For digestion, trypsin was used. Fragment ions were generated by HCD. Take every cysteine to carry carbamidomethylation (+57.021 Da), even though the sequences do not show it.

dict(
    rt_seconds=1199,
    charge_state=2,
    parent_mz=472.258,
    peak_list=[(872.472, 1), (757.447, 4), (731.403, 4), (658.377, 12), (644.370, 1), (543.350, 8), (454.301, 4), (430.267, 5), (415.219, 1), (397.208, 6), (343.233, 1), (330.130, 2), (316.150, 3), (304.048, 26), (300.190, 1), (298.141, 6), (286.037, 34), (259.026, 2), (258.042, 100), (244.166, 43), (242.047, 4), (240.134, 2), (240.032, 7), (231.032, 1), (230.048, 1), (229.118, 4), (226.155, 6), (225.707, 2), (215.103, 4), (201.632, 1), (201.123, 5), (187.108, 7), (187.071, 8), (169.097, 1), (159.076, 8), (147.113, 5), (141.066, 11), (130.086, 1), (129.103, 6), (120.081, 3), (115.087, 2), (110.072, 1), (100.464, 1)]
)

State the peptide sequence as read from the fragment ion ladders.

From precursor m/z 472.258 and charge 2+, the neutral mass comes to 942.501 Da.

For the y series, read from the C-terminus and start from water plus a proton (19.018):
y1 147.113: +128.095 = K
y2 244.166: +97.053 = P
y3 343.233: +99.067 = V
y4 430.267: +87.034 = S
y5 543.350: +113.083 = L/I
y6 658.377: +115.027 = D
y7 757.447: +99.070 = V
y8 872.472: +115.025 = D
The gap from the last y ion to the whole peptide (MH+) is 71.04, which corresponds to A

Spectrum assigned to ADVDISVPK (calc. 942.502 Da). The mass differences alone cannot distinguish L from I.

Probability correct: 99%
Peak annotations: 244.166 -> y2, 658.377 -> y6, 159.076 -> a2, 187.071 -> b2, 543.350 -> y5, 226.155 -> y2-H2O, 129.103 -> y1-H2O, 298.141 -> internal-DIS-H2O, 147.113 -> y1, 430.267 -> y4, 757.447 -> y7, 316.150 -> internal-DIS, 330.130 -> internal-DVD, 415.219 -> internal-VDIS, 130.086 -> y1-NH3, 872.472 -> y8, 343.233 -> y3, 300.190 -> internal-ISV